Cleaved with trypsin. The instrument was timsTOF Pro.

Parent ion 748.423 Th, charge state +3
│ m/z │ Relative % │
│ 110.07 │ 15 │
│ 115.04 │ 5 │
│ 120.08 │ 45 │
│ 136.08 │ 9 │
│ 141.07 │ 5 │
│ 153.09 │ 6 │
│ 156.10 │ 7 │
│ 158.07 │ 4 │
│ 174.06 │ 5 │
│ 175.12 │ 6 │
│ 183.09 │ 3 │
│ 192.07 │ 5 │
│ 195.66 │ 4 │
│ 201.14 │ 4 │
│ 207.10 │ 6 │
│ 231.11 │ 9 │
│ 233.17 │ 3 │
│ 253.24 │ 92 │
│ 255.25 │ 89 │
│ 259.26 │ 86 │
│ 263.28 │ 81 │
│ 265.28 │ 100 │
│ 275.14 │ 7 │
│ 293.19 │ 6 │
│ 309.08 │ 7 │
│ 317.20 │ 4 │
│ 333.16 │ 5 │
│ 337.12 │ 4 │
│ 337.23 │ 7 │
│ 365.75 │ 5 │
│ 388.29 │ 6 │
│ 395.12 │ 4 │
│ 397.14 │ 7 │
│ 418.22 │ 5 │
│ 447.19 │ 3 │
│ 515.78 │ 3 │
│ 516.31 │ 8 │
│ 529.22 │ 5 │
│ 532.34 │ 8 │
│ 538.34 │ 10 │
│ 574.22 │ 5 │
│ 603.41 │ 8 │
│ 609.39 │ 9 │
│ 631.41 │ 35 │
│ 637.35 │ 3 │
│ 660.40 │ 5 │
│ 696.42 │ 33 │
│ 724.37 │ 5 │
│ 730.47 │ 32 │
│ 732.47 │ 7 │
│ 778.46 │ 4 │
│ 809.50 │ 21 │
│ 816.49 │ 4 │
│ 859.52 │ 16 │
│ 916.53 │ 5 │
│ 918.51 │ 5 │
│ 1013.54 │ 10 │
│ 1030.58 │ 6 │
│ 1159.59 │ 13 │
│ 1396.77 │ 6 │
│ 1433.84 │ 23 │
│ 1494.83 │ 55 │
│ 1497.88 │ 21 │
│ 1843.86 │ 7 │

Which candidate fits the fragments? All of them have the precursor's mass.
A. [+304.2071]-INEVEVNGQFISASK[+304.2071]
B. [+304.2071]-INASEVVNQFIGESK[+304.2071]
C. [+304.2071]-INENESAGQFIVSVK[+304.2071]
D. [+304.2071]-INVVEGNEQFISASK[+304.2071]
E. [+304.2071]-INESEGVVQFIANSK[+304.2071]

The answer is D. Ion types: b and y; matched: 5 for A, 3 for B, 1 for C, 10 for D and 2 for E.

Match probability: 0.99
Identified fragments: Imm-F 120.08, b2 532.34, y2 538.34, a3 603.41, y3 609.39, b3 631.41, y4 696.42, b4 730.47, y5 809.50, b5 859.52, b6 916.53, b7 1030.58